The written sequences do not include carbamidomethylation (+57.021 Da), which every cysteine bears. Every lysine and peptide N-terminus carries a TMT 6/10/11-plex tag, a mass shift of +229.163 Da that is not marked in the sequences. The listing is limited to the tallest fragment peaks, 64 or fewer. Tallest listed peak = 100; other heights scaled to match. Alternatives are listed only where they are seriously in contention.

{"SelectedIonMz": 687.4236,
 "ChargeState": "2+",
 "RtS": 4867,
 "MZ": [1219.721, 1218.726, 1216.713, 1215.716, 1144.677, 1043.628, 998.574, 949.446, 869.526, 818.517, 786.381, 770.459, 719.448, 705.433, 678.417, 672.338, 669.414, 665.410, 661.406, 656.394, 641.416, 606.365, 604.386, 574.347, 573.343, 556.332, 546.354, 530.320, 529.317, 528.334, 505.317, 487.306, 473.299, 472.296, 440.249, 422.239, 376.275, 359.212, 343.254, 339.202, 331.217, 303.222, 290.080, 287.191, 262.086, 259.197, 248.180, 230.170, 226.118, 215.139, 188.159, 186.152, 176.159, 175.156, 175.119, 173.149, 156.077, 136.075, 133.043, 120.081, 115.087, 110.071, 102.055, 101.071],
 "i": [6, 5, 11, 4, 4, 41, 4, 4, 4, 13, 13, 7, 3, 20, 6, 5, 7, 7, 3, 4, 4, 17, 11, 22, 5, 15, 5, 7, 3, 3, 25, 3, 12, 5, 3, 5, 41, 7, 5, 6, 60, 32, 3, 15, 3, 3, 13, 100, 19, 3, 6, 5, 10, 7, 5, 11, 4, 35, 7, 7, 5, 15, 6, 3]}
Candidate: TPQLTVEK (99%)
Monoisotopic mass: 1372.8332 Da | Cleavages seen: 6 of 7 | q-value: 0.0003 | Taxon: Mus musculus | Precursor neutral mass: 1372.833 Da | Residues whose order the peaks leave open: P2-Q3
Interpreted peaks:
- 376.275: y(1)
- 505.317: y(2)
- 604.386: y(3)
- 705.433: y(4)
- 818.517: y(5)
- 1043.628: y(7)
- 331.217: b(1)
- 556.332: b(3)
- 669.414: b(4)
- 770.459: b(5)
- 869.526: b(6)
- 998.574: b(7)
- 487.306: y(2)-18
- 303.222: a(1)
- 528.334: a(3)
- 641.416: a(4)
- 678.417: precursor-18^2+
- 339.202: int PQL
- 440.249: int PQLT
- 101.071: imm Q
- 102.055: imm E
- 230.170: intact tag
Probable second peptide in the scan: TPEDGGYTCEITEK/3 at m/z 686.67, with y(3) 606.365, b(4) 672.338, y(4) 719.448, b(6) 786.381, b(7) 949.446

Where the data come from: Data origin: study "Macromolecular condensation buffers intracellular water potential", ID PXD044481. This sample is of Mus musculus origin. Primary mouse lung fibroblasts were adapted for two weeks to different temperatures and medium osmolarities to study proteome and phosphoproteome adaptation to changes in water potential. Ten samples (five conditions in duplicate) were TMT-labelled, pooled and fractionated. Recorded for this sample: material: primary lung fibroblasts; tmt channels: control, hypoosmotic, hyperosmotic, low temperature, high temperature (duplicates) mixed in one run. Proteins were proteolysed with trypsin. The fragmentation method was HCD, and the measurements were made on Q Exactive.